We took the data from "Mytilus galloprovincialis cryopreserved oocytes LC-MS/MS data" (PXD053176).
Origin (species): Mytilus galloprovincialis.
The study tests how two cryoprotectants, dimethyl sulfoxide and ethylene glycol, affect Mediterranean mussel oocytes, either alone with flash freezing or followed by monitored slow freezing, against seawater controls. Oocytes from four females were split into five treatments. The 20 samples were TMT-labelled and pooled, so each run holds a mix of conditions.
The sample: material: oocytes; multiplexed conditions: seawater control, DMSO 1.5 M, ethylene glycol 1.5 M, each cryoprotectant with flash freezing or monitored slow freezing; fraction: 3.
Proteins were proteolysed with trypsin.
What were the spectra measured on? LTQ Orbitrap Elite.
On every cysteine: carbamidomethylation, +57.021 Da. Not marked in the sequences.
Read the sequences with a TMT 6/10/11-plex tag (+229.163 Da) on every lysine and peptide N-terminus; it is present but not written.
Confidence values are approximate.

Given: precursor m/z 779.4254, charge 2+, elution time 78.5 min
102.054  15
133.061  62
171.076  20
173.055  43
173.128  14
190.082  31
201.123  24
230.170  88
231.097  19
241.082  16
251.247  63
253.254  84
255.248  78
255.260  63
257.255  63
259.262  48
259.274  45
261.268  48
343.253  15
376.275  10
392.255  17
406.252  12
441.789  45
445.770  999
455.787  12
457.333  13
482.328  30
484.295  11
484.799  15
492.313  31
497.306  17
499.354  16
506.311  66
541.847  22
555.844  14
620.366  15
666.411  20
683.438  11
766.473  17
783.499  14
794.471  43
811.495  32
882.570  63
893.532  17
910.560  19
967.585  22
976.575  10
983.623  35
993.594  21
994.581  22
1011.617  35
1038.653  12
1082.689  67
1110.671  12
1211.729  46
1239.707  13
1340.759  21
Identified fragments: 102.054 is immonium E; 133.061 is y1; 173.055 is y2-NH3; 190.082 is y2; 230.170 is whole tag; 343.253 is b1; 455.787 is b6++; 482.328 is b2-NH3; 497.306 is b7-H2O++; 499.354 is b2; 506.311 is b7++; 555.844 is b8++; 620.366 is b9++; 666.411 is b4-NH3; 683.438 is b4; 783.499 is a5; 794.471 is b5-NH3; 811.495 is b5; 882.570 is a6; 893.532 is b6-NH3; 910.560 is b6; 983.623 is a7; 993.594 is b7-H2O; 994.581 is b7-NH3; 1011.617 is b7; 1082.689 is a8; 1110.671 is b8
Match: IRPSQVTVEEGN - 0.99
Chemical formula: C63[13C]4H113N18[15N]O23
Calculated mass: 1556.8361 Da
Bond coverage: 10 of 11
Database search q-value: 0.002
Protein: Hemicentin (MGAL_10B047027, A0A8B6FU41)
Location: 2454-2465
Observed mass: 1556.836 Da
Peptide ends: one end was not made by the enzyme